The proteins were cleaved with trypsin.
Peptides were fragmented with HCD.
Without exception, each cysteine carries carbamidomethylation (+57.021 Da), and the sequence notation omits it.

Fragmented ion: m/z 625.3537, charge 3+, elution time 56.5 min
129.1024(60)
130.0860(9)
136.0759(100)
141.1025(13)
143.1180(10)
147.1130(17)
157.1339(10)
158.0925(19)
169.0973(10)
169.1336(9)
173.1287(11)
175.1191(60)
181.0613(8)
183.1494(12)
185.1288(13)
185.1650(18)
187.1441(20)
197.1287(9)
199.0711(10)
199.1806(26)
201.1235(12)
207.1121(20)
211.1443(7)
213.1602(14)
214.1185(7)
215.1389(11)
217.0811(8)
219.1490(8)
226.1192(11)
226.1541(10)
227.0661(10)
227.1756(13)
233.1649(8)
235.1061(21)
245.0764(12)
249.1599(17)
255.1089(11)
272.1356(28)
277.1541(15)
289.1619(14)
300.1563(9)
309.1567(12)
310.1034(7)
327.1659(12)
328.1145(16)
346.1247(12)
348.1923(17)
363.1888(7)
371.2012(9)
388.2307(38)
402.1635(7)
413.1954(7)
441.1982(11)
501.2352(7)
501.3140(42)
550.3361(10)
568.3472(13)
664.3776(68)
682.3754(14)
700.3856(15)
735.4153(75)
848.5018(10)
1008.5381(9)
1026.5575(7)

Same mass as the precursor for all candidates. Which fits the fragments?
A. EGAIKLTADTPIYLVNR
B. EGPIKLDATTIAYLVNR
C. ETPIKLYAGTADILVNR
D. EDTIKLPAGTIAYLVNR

EDTIKLPAGTIAYLVNR (D).

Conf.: very high, 99%
Peak labels: {"175.1191": "y1", "289.1619": "y2", "388.2307": "y3", "501.3140": "y4", "664.3776": "y5", "735.4153": "y6", "848.5018": "y7", "245.0764": "b2", "346.1247": "b3", "700.3856": "b6", "158.0925": "y1-NH3", "272.1356": "y2-NH3", "371.2012": "y3-NH3", "227.0661": "b2-H2O", "328.1145": "b3-H2O", "441.1982": "b4-H2O", "682.3754": "b6-H2O", "1008.5381": "b10-H2O", "217.0811": "a2", "141.1025": "internal-PA-CO", "157.1339": "internal-IA-CO", "169.0973": "internal-PA", "183.1494": "internal-LP-CO", "185.1288": "internal-IA", "185.1650": "internal-LV-CO", "187.1441": "internal-TI-CO", "197.1287": "internal-TI-H2O", "207.1121": "internal-AY-CO", "211.1443": "internal-LP", "213.1602": "internal-LV", "214.1185": "internal-VN", "215.1389": "internal-TI", "226.1192": "internal-PAG", "235.1061": "internal-AY", "249.1599": "internal-YL-CO", "277.1541": "internal-YL", "327.1659": "internal-PAGT", "348.1923": "internal-IAY", "136.0759": "imm Y"}